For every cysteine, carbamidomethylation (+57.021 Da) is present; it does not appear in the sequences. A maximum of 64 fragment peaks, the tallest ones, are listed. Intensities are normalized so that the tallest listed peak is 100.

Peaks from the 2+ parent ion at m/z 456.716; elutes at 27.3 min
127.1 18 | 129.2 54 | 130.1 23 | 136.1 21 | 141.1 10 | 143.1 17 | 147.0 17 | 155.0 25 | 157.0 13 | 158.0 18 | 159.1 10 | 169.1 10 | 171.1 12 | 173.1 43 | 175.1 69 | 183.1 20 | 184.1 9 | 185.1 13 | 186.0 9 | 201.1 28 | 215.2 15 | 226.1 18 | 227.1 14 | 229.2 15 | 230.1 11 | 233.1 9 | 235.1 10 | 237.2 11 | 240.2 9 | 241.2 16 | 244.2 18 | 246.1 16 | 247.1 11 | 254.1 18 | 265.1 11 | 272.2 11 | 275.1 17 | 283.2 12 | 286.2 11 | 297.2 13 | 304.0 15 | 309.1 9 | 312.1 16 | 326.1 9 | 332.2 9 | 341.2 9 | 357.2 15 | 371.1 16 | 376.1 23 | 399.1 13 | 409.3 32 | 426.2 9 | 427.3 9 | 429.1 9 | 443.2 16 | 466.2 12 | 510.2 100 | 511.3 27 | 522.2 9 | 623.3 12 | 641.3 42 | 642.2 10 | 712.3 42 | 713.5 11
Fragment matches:
m/z 175.1: y1 +R
m/z 246.1: y2 +A
m/z 409.3: y3 +Y
m/z 510.2: y4 +T
m/z 641.3: y5 +M
m/z 712.3: y6 +A
m/z 201.1: b2 +EA
m/z 272.2: b3 +A
m/z 623.3: y5-H2O
m/z 183.1: b2-H2O
m/z 254.1: b3-H2O
m/z 173.1: a2
m/z 244.2: a3
m/z 136.1: Imm-Y
m/z 511.3: y4 iso1
m/z 642.2: y5 iso1
m/z 713.5: y6 iso1
Possible sequences: {"EAAMTYAR": "very high, 99%"}
Modifications: none | Elemental formula: C38H61N11O13S | Bonds covered: 6 of 7 | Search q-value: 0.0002 | From protein: Uncharacterized oxidoreductase YciK (yciK, P31808) | Taxon: Escherichia coli | Residues whose order the peaks leave open: E1-A2

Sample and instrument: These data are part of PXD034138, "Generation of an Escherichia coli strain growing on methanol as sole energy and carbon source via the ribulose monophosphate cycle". This sample is of Escherichia coli origin. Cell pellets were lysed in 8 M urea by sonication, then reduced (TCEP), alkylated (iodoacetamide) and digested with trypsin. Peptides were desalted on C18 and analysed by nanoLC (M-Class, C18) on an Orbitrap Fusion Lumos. Sample conditions: material: cells. The proteins were cleaved with trypsin. These spectra were measured on Orbitrap Fusion Lumos. Expect fragment mass errors of up to 0.5 m/z.